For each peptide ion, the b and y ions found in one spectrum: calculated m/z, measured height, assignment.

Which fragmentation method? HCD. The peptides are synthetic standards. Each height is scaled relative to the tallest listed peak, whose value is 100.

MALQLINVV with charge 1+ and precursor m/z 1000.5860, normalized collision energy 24
444.228[13%] = b4
557.312[39%] = b5
670.396[44%] = b6
784.439[20%] = b7
883.507[100%] = b8

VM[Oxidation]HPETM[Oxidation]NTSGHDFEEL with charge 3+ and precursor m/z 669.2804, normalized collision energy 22
132.102[47%] = y1
247.111[2%] = b2
261.145[9%] = y2
356.160[1%] = b6++
384.170[6%] = b3
390.187[1%] = y3
429.678[4%] = b7++
467.201[1%] = y8++
481.223[1%] = b4
486.699[5%] = b8++
517.725[1%] = y9++
537.223[12%] = b9++
574.746[1%] = y10++
580.739[1%] = b10++
610.265[3%] = b5
652.282[1%] = y5
677.779[2%] = b12++
698.788[1%] = y12++
711.313[1%] = b6
735.293[4%] = b13++
763.309[1%] = y13++
789.341[1%] = y6
808.827[9%] = b14++
811.836[1%] = y14++
846.363[2%] = y7
858.348[2%] = b7
873.348[62%] = b15++
880.365[1%] = y15++
933.395[8%] = y8
937.870[100%] = b16++
953.883[1%] = y16++
972.391[1%] = b8
1034.443[1%] = y9
1073.439[1%] = b9
1148.485[2%] = y10
1217.493[1%] = b11

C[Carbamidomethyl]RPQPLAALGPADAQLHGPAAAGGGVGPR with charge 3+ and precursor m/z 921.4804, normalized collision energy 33
175.119[3%] = y1
272.172[1%] = y2
317.139[8%] = b2
329.193[3%] = y3
376.697[3%] = b6++
412.216[2%] = b7++
447.734[6%] = b8++
455.249[3%] = y11++
483.759[1%] = y12++
504.276[2%] = b9++
532.787[4%] = b10++
542.250[6%] = b4
552.289[40%] = y13++
581.313[2%] = b11++
599.326[9%] = y7
608.831[6%] = y14++
670.363[11%] = y8
672.860[2%] = y15++
674.346[8%] = b13++
708.379[13%] = y16++
709.864[8%] = b14++
741.400[9%] = y9
752.387[4%] = b6
765.892[3%] = y17++
773.893[9%] = b15++
812.437[6%] = y10
823.424[9%] = b7
830.435[9%] = b16++
849.937[3%] = y19++
878.448[6%] = y20++
894.461[17%] = b8
898.965[17%] = b17++
909.490[62%] = y11
927.476[17%] = b18++
934.990[3%] = y21++
966.512[100%] = y12
970.508[2%] = y22++
1006.027[2%] = y23++
1007.545[26%] = b9
1011.521[4%] = b20++
1047.039[4%] = b21++
1064.567[19%] = b10
1082.558[2%] = b22++
1103.570[35%] = y13
1111.095[5%] = y25++
1139.579[2%] = b24++
1168.090[2%] = b25++
1216.655[8%] = y14
1217.624[5%] = b26++
1223.651[3%] = y27++
1232.657[4%] = b12
1246.135[2%] = b27++
1344.713[4%] = y15
1347.684[19%] = b13
1415.750[2%] = y16
1418.721[7%] = b14
1530.777[2%] = y17
1546.779[8%] = b15
1659.864[13%] = b16
1755.889[2%] = y20

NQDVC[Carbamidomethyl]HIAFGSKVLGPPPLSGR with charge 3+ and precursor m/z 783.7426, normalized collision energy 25
175.119[11%] = y1
243.109[28%] = b2
358.136[16%] = b3
362.211[30%] = y7++
457.204[16%] = b4
626.362[11%] = y6
679.320[27%] = b12++
723.415[77%] = y7
728.854[60%] = b13++
741.925[10%] = y15++
754.294[11%] = b6
780.436[100%] = y8
785.396[66%] = b14++
813.906[48%] = b15++
866.996[8%] = y17++
867.378[11%] = b7
893.520[64%] = y9
938.415[22%] = b8
947.012[31%] = y18++
992.589[16%] = y10
996.546[59%] = y19++
1054.059[37%] = y20++
1085.483[11%] = b9
1142.505[9%] = b10
1229.537[9%] = b11

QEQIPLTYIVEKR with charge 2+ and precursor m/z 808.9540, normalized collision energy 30
175.119[4%] = y1
258.108[8%] = b2
303.214[4%] = y2
386.167[27%] = b3
432.257[2%] = y3
499.251[10%] = b4
531.325[1%] = y4
559.832[13%] = y9++
616.374[1%] = y10++
644.409[2%] = y5
680.403[1%] = y11++
807.472[4%] = y6
908.520[6%] = y7
1021.604[3%] = y8
1118.657[100%] = y9
1231.741[8%] = y10
1359.799[6%] = y11

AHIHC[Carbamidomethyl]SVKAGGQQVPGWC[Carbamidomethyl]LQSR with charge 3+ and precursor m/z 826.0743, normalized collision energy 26
209.103[15%] = b2
322.187[16%] = b3
459.246[7%] = b4
502.243[19%] = y8++
503.294[4%] = y4
623.809[4%] = b12++
663.324[6%] = y5
679.835[5%] = y11++
687.838[15%] = b13++
737.373[47%] = b14++
805.377[13%] = b7
906.425[5%] = y7
929.473[5%] = y17++
1003.478[100%] = y8
1009.488[11%] = y18++
1078.018[22%] = y19++
1102.546[7%] = y9
1134.560[9%] = y20++
1473.738[7%] = b14

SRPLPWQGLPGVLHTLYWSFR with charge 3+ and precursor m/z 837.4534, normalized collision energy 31
175.119[40%] = y1
244.140[15%] = b2
369.208[8%] = b6++
409.219[12%] = y3
433.238[10%] = b7++
454.277[29%] = b4
461.748[42%] = b8++
518.290[21%] = b9++
555.280[41%] = y8++
595.299[23%] = y4
611.822[10%] = y9++
644.862[15%] = b12++
737.409[16%] = b6
738.393[63%] = y12++
758.362[41%] = y5
769.933[20%] = b14++
820.457[20%] = b15++
865.468[10%] = b7
871.446[54%] = y6
876.999[8%] = b16++
922.489[70%] = b8
972.494[100%] = y7
1029.041[13%] = y17++
1035.573[87%] = b9
1085.583[9%] = y18++
1109.553[80%] = y8
1189.648[23%] = b11
1222.637[31%] = y9
1288.716[24%] = b12
1378.727[15%] = y11
1401.800[48%] = b13
1475.779[61%] = y12

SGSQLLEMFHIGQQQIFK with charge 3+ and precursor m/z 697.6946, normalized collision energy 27
145.061[13%] = b2
147.113[6%] = y1
232.093[6%] = b3
294.181[13%] = y2
360.151[11%] = b4
407.265[3%] = y3
473.235[14%] = b5
549.806[6%] = y9++
623.341[5%] = y10++
688.861[39%] = y11++
753.382[57%] = y12++
809.924[100%] = y13++
848.462[31%] = y7
866.466[78%] = y14++
930.495[17%] = y15++
961.547[18%] = y8
1098.605[4%] = y9

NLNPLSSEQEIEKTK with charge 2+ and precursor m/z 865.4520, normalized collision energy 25
147.113[2%] = y1
228.134[66%] = b2
248.160[9%] = y2
342.177[27%] = b3
376.255[7%] = y3
439.230[5%] = b4
505.298[7%] = y4
552.314[5%] = b5
589.799[1%] = y10++
618.382[6%] = y5
639.346[3%] = b6
646.341[3%] = y11++
694.867[79%] = y12++
747.425[4%] = y6
751.888[98%] = y13++
808.430[8%] = y14++
855.421[2%] = b8
875.483[8%] = y7
1004.526[6%] = y8
1091.558[17%] = y9
1112.522[2%] = b10
1178.590[31%] = y10
1225.606[3%] = b11
1291.674[6%] = y11
1354.649[2%] = b12
1388.727[100%] = y12
1482.743[2%] = b13
1502.770[17%] = y13

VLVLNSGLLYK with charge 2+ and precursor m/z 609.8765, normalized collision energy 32
147.113[18%] = y1
213.160[100%] = b2
310.176[12%] = y2
312.228[25%] = b3
423.260[9%] = y3
454.266[3%] = y8++
593.366[7%] = y5
680.398[19%] = y6
794.441[46%] = y7
907.525[53%] = y8
1006.593[50%] = y9
1119.677[5%] = y10

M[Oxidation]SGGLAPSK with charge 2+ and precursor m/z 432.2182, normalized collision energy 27
147.113[13%] = y1
234.145[10%] = y2
235.075[17%] = b2
292.096[6%] = b3
331.198[100%] = y3
402.235[45%] = y4
462.202[5%] = b5
515.319[15%] = y5
572.340[20%] = y6
629.362[51%] = y7
716.394[38%] = y8

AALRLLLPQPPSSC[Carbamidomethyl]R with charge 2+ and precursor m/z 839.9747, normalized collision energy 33
175.119[34%] = y1
256.166[9%] = b3
412.267[30%] = b4
422.182[7%] = y3
525.351[8%] = b5
638.435[11%] = b6
703.319[35%] = y6
712.396[6%] = y12++
751.519[49%] = b7
928.431[100%] = y8
976.630[61%] = b9
1041.515[30%] = y9
1154.599[19%] = y10
1267.683[29%] = y11

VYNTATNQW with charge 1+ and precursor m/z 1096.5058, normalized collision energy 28
205.097[5%] = y1
263.139[31%] = b2
333.156[67%] = y2
377.182[45%] = b3
447.199[30%] = y3
478.230[45%] = b4
548.246[41%] = y4
549.267[63%] = b5
619.283[18%] = y5
650.314[35%] = b6
720.331[19%] = y6
764.357[51%] = b7
834.374[13%] = y7
892.416[100%] = b8
997.437[5%] = y8

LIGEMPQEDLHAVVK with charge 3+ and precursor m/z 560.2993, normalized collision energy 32
147.113[9%] = y1
227.175[12%] = b2
246.181[11%] = y2
284.197[2%] = b3
345.250[1%] = y3
413.239[1%] = b4
416.287[6%] = y4
553.346[5%] = y5
568.309[100%] = y10++
633.829[18%] = y11++
666.430[4%] = y6
726.861[12%] = y13++
781.457[7%] = y7
783.403[5%] = y14++
910.499[16%] = y8
1038.558[7%] = y9
1135.611[39%] = y10
1266.651[2%] = y11